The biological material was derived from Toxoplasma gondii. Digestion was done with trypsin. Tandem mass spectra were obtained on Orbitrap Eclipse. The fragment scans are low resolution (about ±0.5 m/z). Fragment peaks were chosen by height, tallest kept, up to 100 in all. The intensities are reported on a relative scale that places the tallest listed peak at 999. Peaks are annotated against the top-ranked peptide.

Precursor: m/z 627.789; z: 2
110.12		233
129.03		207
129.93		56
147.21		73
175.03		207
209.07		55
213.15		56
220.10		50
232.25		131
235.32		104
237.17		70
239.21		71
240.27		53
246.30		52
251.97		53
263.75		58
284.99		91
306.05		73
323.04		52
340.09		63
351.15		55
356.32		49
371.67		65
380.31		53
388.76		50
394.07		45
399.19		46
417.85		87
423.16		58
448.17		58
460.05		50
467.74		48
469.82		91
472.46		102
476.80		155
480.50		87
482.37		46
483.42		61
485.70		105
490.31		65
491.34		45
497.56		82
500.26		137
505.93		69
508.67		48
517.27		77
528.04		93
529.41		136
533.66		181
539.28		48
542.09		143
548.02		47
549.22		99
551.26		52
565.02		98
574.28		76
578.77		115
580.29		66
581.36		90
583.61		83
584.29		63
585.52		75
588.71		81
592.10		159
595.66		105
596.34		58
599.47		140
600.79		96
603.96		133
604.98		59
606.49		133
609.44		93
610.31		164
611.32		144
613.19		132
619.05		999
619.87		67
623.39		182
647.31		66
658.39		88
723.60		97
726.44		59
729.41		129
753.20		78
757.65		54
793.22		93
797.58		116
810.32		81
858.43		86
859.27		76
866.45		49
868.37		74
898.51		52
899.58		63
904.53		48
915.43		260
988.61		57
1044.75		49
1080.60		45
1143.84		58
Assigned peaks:
619.05	p-H2O^2+
915.43	y_9
175.03	y_1
599.47	y_12^2+
529.41	y_5
232.25	y_2
729.41	y_7
797.58	b_9
858.43	y_8
340.09	b_4
726.44	b_8
380.31	b_5-NH3
898.51	y_9-NH3
1080.60	b_12
Best match: GPGQGEEAAPEGR - 99%
Modified residues: none
Chemical formula: C50H79N17O21
Calculated mass: 1253.5636 Da
Backbone bonds with an ion: 8 of 12
Taxon: Toxoplasma gondii
Neutral mass: 1253.563 Da